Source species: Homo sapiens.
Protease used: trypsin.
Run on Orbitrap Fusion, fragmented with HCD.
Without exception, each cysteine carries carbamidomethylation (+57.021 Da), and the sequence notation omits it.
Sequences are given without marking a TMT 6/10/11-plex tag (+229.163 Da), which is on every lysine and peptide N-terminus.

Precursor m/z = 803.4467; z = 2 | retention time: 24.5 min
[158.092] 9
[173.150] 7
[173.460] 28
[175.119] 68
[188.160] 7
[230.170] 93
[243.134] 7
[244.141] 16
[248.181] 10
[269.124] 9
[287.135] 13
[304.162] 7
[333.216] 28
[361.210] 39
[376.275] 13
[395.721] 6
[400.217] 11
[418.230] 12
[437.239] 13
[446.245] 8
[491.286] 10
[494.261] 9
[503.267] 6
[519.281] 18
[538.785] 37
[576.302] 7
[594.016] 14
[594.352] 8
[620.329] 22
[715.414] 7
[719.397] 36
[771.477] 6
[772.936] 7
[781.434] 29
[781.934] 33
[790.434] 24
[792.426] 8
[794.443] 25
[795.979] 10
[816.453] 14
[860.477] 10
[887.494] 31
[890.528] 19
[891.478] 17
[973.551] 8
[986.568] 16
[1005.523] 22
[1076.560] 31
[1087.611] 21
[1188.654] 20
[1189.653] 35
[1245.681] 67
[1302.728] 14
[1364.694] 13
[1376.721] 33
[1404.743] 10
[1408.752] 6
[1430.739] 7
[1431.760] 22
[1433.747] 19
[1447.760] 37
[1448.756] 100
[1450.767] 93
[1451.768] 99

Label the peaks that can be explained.
175.119: y1; 304.162: y2; 715.414: y6; 816.453: y7; 887.494: y8; 986.568: y9; 1087.611: y10; 1188.654: y11; 1245.681: y12; 361.210: b1; 418.230: b2; 519.281: b3; 620.329: b4; 719.397: b5; 790.434: b6; 891.478: b7; 1005.523: b8; 1076.560: b9; 1189.653: b10; 1302.728: b11; 1431.760: b12; 158.092: y1-NH3; 287.135: y2-NH3; 333.216: a1; 491.286: a3; 794.443: precursor-H2O++; 243.134: internal-LE; 400.217: internal-TNAL; 230.170: whole tag

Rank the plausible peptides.
MGTTVATNALLER
Certainty: 99%